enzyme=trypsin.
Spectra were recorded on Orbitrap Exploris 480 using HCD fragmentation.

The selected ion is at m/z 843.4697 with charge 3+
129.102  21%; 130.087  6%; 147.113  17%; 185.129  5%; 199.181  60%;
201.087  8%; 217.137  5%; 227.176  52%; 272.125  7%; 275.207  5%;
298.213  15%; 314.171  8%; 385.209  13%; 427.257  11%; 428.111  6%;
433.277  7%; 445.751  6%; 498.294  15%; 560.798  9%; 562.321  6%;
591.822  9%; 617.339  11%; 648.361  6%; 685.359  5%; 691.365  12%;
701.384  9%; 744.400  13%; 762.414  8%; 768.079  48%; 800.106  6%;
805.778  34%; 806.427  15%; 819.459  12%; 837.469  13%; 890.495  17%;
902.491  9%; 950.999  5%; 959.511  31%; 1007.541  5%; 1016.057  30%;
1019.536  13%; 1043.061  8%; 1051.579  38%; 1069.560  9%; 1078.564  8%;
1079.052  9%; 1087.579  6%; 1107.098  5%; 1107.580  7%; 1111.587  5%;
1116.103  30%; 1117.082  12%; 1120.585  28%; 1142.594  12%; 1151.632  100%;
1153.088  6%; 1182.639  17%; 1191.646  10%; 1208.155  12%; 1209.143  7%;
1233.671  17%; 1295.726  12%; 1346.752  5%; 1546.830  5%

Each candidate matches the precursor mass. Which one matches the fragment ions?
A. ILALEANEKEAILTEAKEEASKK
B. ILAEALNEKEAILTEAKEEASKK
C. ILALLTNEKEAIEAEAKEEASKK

ILAEALNEKEAILTEAKEEASKK, listed as B. b and y ions matched to peaks: 28 for A, 30 for B and 15 for C.

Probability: 99%
Explained peaks: y1 +K = 147.113 | y2 +K = 275.207 | y4 +AS = 433.277 | y5 +E = 562.321 | y6 +E = 691.365 | y7 +K = 819.459 | y8 +A = 890.495 | y8++ = 445.751 | y9 +E = 1019.536 | y10 +T = 1120.585 | y10++ = 560.798 | y11 +L = 1233.671 | y11++ = 617.339 | y12 +I = 1346.752 | y14 +EA = 1546.830 | y16++ +EK = 902.491 | y17++ +N = 959.511 | y18++ +L = 1016.057 | y19++ +A = 1051.579 | y20++ +E = 1116.103 | y20+++ = 744.400 | y21+++ +A = 768.079 | y22++ +L = 1208.155 | y22+++ = 805.778 | b2 +IL = 227.176 | b3 +A = 298.213 | b4 +E = 427.257 | b5 +A = 498.294 | b11 = 1182.639 | b11++ = 591.822 | b12 +I = 1295.726 | b12++ = 648.361 | b22++ = 1191.646 | y1-H2O = 129.102 | y1-NH3 = 130.087 | y17-NH3++ = 950.999 | y18-NH3++ = 1007.541 | y19-NH3++ = 1043.061 | y20-H2O++ = 1107.098 | y20-NH3++ = 1107.580 | a2 = 199.181 | parent-H2O+++ = 837.469 | internal-LA = 185.129 | internal-AE = 201.087 | internal-AEA = 272.125 | internal-LAE = 314.171 | internal-LAEA = 385.209